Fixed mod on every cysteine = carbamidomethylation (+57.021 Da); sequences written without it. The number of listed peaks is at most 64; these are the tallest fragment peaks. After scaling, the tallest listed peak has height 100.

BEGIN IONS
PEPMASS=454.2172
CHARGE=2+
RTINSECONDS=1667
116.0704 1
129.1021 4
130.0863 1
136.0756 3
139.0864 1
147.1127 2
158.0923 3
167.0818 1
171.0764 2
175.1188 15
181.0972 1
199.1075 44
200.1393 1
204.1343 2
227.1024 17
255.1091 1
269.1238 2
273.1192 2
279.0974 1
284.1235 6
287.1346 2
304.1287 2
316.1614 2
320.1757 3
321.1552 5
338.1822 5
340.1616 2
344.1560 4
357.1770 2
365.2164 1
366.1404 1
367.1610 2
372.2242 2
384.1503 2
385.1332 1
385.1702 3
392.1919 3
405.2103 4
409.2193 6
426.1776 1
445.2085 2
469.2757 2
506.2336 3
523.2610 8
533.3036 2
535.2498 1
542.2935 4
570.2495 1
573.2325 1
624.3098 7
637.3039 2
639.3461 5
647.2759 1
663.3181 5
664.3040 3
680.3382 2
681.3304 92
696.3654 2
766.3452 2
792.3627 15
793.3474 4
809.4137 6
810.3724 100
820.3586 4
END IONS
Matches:
- PEGTNAYR - very strong, 99%
Modifications: none
Bond coverage: 7 of 7
Residues whose order the peaks leave open: none
Peak assignments: y7 (810.3724); y6 (681.3304); a2 (199.1075); b2 (227.1024); y7-18 (792.3627); y1 (175.1188); y4 (523.2610); y5 (624.3098); y3 (409.2193); b3 (284.1235); y6-18 (663.3181); y2-17 (321.1552); y2 (338.1822); y7-17 (793.3474); GTNA internal (344.1560); y6-17 (664.3040); y4-17 (506.2336); imm(Y) (136.0756); y1-17 (158.0923); b4 (385.1702); y3-17 (392.1919); TNA-18 internal (269.1238); TNA internal (287.1346); prec-18^2+ (445.2085); GTN internal (273.1192); b4-18 (367.1610); a4 (357.1770); b6 (570.2495); GTN-18 internal (255.1091)

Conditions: Species: Homo sapiens. Conditions of this sample: clinical group: histologically normal; time: adult; material: pancreas; extract: basic reversed-phase peptide fractionation; method: basic reversed-phase fractionation, LTQ Orbitrap Elite; fraction: 20. Ions fragmented via HCD.